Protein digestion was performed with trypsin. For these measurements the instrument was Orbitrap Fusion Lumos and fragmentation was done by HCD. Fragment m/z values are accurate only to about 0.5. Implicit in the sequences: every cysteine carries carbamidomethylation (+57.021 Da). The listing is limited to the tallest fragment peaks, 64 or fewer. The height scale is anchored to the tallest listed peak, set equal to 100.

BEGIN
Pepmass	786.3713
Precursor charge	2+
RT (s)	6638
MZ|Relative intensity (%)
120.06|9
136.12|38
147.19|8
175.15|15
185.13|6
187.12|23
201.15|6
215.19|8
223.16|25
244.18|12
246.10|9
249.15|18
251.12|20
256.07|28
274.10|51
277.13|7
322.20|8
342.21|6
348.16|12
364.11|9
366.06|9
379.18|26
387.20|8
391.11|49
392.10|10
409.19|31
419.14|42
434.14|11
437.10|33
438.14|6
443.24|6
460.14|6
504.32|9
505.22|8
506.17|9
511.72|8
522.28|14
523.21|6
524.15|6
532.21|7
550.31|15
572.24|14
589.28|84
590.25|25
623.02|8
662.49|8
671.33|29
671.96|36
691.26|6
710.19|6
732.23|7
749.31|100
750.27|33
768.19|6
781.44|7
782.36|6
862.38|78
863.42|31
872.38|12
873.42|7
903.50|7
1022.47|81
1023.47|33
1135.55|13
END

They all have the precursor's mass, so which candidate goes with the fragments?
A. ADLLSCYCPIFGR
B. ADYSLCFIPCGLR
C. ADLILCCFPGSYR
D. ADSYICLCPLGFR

Choose D, ADSYICLCPLGFR.

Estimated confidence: high, 99%
Peak identities: 175.15 (y_1 +R); 322.20 (y_2 +F); 379.18 (y_3 +G); 589.28 (y_5 +PL); 749.31 (y_6 +C); 862.38 (y_7 +L); 1022.47 (y_8 +C); 511.72 (y_8++); 1135.55 (y_9 +I); 187.12 (b_2 +AD); 274.10 (b_3 +S); 437.10 (b_4 +Y); 550.31 (b_5 +I); 710.19 (b_6 +C); 572.24 (y_5-NH3); 732.23 (y_6-NH3); 256.07 (b_3-H2O); 419.14 (b_4-H2O); 532.21 (b_5-H2O); 246.10 (a_3); 409.19 (a_4); 522.28 (a_5); 120.06 (imm. F); 136.12 (imm. Y); 438.14 (b_4 M+1); 590.25 (y_5 M+1); 750.27 (y_6 M+1); 863.42 (y_7 M+1); 1023.47 (y_8 M+1)